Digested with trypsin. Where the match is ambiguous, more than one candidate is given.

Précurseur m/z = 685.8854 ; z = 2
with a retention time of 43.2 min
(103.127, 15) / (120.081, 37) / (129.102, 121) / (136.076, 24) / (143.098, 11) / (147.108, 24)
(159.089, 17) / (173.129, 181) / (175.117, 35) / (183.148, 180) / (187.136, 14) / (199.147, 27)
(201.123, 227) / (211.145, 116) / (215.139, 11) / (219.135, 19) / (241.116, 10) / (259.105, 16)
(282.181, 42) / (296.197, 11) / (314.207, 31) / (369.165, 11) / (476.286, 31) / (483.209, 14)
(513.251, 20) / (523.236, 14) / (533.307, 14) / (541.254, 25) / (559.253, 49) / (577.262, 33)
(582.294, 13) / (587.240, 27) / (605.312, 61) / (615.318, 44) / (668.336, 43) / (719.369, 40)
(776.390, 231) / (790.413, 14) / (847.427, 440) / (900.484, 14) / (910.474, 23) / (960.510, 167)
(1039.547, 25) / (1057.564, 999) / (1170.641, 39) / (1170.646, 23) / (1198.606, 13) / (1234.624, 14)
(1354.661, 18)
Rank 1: SLLPLAGNESTLR [firm]
Calculated monoisotopic mass: 1369.7565 Da
Mass error: -0.2 ppm
Matched intensity: 77%
Precursor neutral mass: 1369.756 Da
Order not fixed by the main ion series: S1-L2, N8-E9, S10-L12
Fragment annotation: 173.129 a2, 175.117 y1, 183.148 int LP-CO, 201.123 b2, 211.145 int LP, 215.139 int TL, 282.181 int PLA, 296.197 b3-H2O, 314.207 b3, 476.286 y4, 719.369 y6, 776.390 y7, 847.427 y8, 960.510 y9, 1039.547 y10-H2O, 1057.564 y10, 1170.646 y11